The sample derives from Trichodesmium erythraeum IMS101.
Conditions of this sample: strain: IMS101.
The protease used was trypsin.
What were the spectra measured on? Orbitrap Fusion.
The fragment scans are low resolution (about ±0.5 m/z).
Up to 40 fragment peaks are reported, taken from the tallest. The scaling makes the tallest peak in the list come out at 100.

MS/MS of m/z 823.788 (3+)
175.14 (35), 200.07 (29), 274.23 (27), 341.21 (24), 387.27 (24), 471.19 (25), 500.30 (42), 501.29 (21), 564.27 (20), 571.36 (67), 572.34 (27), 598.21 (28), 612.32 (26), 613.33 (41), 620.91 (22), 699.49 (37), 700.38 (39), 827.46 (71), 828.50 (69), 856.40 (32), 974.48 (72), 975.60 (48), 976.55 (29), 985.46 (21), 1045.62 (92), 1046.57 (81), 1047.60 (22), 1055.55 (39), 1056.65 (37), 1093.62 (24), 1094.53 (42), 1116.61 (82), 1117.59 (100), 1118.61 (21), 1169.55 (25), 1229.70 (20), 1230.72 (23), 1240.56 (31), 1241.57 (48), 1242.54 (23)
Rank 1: IKGDQAENIEAAIAAFQQALLVR - 99%
Mods: none
Theoretical neutral mass: 2468.3387 Da
Protein match: TPR repeat (Tery_4959, Q10V51)
Location: 626-648
Species: Trichodesmium erythraeum
Residues whose order the peaks leave open: I1-A6, E7-N8, I9-A11
What each peak is: 175.14 y1+; 274.23 y2+; 387.27 y3+; 500.30 y4+; 571.36 y5+; 572.34 y5+ M+1; 613.33 b6+; 620.91 b12++; 699.49 y6+; 827.46 y7+; 856.40 b8+; 974.48 y8+; 975.60 y8+ M+1; 985.46 b19++; 1045.62 y9+; 1116.61 y10+; 1169.55 b11+; 1229.70 y11+; 1240.56 b12+